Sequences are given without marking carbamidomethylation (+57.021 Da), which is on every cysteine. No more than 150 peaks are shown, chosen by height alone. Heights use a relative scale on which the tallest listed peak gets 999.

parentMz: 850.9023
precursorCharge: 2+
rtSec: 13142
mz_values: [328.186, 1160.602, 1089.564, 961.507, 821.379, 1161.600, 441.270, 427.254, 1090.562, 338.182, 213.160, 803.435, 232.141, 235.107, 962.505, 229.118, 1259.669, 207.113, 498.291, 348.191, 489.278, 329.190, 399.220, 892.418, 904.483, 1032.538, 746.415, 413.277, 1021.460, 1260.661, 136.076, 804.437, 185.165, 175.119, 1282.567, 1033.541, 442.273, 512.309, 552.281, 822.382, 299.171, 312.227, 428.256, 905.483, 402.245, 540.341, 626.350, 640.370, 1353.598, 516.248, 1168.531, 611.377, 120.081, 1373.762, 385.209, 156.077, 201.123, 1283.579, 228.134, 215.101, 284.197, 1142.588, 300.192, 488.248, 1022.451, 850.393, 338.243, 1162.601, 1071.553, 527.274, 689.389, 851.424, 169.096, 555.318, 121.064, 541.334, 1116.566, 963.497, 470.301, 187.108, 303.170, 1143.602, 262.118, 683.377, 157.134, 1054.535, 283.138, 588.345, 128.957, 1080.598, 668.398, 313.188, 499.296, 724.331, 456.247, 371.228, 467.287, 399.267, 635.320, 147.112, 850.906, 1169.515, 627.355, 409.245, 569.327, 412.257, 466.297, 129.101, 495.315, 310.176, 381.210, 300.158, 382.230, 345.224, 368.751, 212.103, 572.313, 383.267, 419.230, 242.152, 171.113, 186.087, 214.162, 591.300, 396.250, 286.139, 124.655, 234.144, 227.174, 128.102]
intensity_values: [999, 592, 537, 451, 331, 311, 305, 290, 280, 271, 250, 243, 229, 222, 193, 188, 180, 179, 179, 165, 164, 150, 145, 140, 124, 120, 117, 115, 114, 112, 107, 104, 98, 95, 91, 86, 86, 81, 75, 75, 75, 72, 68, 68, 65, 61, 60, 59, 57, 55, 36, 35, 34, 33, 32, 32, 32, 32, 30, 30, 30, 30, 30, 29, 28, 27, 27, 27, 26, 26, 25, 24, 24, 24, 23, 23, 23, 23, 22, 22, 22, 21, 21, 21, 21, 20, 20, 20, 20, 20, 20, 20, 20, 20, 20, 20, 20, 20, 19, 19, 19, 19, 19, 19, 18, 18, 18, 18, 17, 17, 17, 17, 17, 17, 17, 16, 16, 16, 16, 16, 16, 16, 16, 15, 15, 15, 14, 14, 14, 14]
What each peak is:
imm(F)	120.081
imm(Y)	136.076
y1	175.119
a2	207.113
b2	235.107
int. LAN	299.171
y2	338.182
b3	348.191
b4	419.230
b5-NH3	516.248
y4	552.281
y6	724.331
y7	821.379
y7 M+1	822.382
y8	892.418
y9	1021.460
y10	1168.531
y11	1282.567
y11 M+1	1283.579
y12	1353.598
Proposed sequence: AYLANFEAPGDVDYR, confident, 99%
Modified residues: none
Formula: C77H109N19O25
Calculated mass: 1699.7842 Da
Precursor error: +3.4 ppm
Share of listed intensity explained: 20%
Cleavages seen: 11 of 14
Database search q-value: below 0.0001
Source protein: EF-hand domain-containing protein (TRIADDRAFT_58829, B3S3S5)
Residues: 141-155
Neutral mass: 1699.790 Da
Order taken from the database: A1-Y2, G10-D11, V12-D13
Probable co-eluting peptide: IDVLVAGAGTGGTVSGIGR (2+, m/z 850.47): b2 229.118, y2 232.141, b3 328.186, y3 345.224, y4 402.245, b4 441.270, y5 489.278, b5 540.341, y6 588.345, b6 611.377, b7 668.398, y8 746.415, y9 803.435, y10 904.483, y11 961.507, y12 1032.538, y13 1089.564, y14 1160.602, y15 1259.669

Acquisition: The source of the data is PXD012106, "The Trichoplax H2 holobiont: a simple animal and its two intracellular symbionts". Biological source: Trichoplax sp. H2. Sample details: material: whole animals. Proteolytic enzyme: trypsin. Spectra were acquired by HCD fragmentation; the instrument was Q Exactive.